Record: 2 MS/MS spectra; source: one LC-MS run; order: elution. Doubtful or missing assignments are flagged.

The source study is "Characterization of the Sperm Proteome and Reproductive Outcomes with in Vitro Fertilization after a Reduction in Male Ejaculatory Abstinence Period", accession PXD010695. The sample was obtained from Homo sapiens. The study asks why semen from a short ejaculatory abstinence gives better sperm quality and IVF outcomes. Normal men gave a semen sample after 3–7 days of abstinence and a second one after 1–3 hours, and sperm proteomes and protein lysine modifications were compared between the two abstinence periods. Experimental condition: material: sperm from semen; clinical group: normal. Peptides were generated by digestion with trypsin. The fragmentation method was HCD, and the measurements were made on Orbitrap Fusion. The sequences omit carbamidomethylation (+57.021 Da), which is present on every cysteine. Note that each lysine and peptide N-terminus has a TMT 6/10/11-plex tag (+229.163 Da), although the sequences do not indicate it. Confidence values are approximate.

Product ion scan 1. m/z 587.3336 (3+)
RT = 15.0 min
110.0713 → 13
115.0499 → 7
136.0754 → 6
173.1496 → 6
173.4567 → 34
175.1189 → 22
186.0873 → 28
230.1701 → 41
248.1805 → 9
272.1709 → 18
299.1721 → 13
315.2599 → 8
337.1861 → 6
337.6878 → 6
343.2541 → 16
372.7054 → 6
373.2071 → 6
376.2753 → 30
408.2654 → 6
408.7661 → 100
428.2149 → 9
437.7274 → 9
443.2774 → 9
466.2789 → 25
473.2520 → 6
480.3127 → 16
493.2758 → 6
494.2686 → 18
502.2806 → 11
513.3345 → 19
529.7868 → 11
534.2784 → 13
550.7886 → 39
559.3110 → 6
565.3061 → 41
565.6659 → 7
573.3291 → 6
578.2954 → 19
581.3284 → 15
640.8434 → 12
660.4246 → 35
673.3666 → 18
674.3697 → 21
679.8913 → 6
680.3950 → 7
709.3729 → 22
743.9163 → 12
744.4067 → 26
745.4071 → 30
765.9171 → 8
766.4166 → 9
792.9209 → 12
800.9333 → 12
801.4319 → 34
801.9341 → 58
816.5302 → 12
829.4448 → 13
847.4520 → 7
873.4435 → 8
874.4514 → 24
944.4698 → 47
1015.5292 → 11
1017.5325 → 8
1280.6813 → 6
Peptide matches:
* VM[Oxidation]RAALEACHK (30%)
Interpreted peaks:
110.0713  Imm-H
230.1701  tag ion
337.1861  y3²⁺
372.7054  y4²⁺
376.2753  y1
513.3345  y2
581.3284  prec-H2O³⁺
673.3666  y3
744.4067  y4
873.4435  y5

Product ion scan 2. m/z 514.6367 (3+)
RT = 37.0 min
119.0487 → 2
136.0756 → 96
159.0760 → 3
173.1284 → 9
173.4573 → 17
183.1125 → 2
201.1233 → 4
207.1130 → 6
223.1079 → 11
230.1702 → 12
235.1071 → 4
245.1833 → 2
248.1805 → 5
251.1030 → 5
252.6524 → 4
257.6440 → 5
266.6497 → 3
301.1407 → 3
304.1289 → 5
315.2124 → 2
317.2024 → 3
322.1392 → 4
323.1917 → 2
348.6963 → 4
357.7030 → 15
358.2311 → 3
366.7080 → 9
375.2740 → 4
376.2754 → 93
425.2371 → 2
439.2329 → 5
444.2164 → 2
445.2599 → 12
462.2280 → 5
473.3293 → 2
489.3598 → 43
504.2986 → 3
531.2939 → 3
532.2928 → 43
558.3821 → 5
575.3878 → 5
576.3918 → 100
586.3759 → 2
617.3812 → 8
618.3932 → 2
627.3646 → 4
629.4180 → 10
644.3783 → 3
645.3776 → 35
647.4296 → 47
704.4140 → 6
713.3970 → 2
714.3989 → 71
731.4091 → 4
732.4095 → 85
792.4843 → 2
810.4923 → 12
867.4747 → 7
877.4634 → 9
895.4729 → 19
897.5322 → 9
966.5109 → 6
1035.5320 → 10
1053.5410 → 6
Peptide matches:
* SQSLSYASLK (99%)
Interpreted peaks:
136.0756  Imm-Y
159.0760  internal-AS
173.1284  internal-SL-CO
183.1125  internal-SL-H2O
201.1233  internal-SL
207.1130  internal-YA-CO
223.1079  internal-SY-CO
230.1702  tag ion
235.1071  internal-YA
245.1833  y2²⁺
251.1030  internal-SY
304.1289  internal-SYA-H2O
315.2124  y4-H2O²⁺
317.2024  b1
322.1392  internal-SYA
376.2754  y1
445.2599  b2
489.3598  y2
504.2986  a3
532.2928  b3
558.3821  y3-H2O
576.3918  y3
617.3812  a4
627.3646  b4-H2O
629.4180  y4-H2O
645.3776  b4
647.4296  y4
704.4140  a5
714.3989  b5-H2O
732.4095  b5
792.4843  y5-H2O
810.4923  y5
867.4747  a6
877.4634  b6-H2O
895.4729  b6
897.5322  y6
966.5109  b7
1035.5320  b8-H2O
1053.5410  b8